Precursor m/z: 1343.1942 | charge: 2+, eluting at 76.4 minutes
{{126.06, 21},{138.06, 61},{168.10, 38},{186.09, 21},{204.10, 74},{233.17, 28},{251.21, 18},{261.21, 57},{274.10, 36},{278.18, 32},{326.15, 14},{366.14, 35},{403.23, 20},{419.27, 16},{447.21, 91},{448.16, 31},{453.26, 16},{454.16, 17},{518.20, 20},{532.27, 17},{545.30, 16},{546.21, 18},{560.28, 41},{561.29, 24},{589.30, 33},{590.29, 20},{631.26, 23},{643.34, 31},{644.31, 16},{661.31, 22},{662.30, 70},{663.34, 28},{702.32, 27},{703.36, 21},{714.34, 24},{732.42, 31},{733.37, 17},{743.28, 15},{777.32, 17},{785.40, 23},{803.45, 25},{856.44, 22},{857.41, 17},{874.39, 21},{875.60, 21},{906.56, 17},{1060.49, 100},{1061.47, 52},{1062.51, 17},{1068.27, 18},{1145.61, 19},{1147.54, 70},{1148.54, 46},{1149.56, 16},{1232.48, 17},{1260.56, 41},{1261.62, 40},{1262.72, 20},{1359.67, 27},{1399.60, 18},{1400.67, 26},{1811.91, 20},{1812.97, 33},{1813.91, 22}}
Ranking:
#1 AAPYWITAPQNLVLSPGEDGTLICR (prob. 99%)
Modified residues: none | Chemical formula: C121H189N31O36S | Precursor mass error: +4.0 ppm | Cleavages seen: 12 of 24 | Organism: Homo sapiens | Residues whose order the peaks leave open: A1-Y4, P9-L12, P16-E18, G20-I23, C24-R25
Assigned peaks: 126.06: b2-NH3 | 278.18: y2 | 403.23: b4 | 589.30: b5 | 631.26: y12++ | 662.30: y6 | 663.34: y6 isotope | 702.32: b6 | 777.32: y7 | 785.40: b7-H2O | 803.45: b7 | 856.44: b8-H2O | 874.39: b8 | 906.56: y8 or y17++ | 1060.49: y10 | 1061.47: y10 isotope | 1147.54: y11 | 1148.54: y11 isotope | 1260.56: y12 | 1261.62: y12 isotope | 1359.67: y13 | 1811.91: y17

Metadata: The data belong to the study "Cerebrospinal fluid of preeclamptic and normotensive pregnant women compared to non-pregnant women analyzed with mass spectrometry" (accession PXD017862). Source species: Homo sapiens. Recorded for this sample: material: cerebrospinal fluid. Enzyme used for proteolysis: trypsin. Spectra from Orbitrap Fusion Lumos, fragmentation method HCD. The fragment scans are low resolution (about ±0.5 m/z).